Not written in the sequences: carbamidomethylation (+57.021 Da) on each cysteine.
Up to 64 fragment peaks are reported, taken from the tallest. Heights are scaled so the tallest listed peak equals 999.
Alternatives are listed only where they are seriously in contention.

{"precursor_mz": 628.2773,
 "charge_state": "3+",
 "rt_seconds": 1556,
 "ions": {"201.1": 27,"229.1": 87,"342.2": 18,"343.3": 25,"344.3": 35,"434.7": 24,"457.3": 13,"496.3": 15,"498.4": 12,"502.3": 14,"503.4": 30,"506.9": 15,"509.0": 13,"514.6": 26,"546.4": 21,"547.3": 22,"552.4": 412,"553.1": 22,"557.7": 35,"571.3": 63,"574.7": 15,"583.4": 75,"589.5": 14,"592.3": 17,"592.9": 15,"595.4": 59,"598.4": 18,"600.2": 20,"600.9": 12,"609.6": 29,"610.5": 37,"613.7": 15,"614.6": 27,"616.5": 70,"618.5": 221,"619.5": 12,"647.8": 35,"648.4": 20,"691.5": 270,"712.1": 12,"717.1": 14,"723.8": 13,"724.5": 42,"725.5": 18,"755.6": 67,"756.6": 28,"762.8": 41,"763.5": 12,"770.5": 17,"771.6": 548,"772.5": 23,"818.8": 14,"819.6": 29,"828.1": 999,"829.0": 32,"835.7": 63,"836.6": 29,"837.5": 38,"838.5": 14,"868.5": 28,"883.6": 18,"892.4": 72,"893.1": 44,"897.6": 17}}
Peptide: VEICSECHPFYTGRQ
Confidence in the match: 99%
Alternatives: none close
Mods: only the fixed ones
Molecular formula: C80H119N23O26S2
Mass error: -2.0 ppm
Backbone bonds with an ion: 7 of 14
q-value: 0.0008
Measured neutral mass: 1881.810 Da
Cleavage: one end was not made by the enzyme
Peaks accounted for: a2 (201.1), b2 (229.1), y7++ (434.7), y8++ (503.4), y13+++ (552.4), b5-H2O (571.3), y9++ (583.4), y10++ (647.8), y11++ (691.5), y12++ or y6 (771.6), y13++ (828.1), y7 (868.5), y14++ (892.4)

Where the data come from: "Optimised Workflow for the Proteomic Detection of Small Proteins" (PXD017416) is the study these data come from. Species: Bacillus subtilis subsp. subtilis str. 168. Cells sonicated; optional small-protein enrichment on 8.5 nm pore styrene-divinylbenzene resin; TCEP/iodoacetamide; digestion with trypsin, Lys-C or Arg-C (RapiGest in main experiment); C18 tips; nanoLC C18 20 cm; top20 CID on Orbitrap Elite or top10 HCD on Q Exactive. The sample: strain: 168 trp+; material: cells (intracellular proteins); extract: Lys-C digest; method: LTQ Orbitrap Elite, CID. Protein cleavage by trypsin. Which fragmentation method? CID. Expect fragment mass errors of up to 0.5 m/z.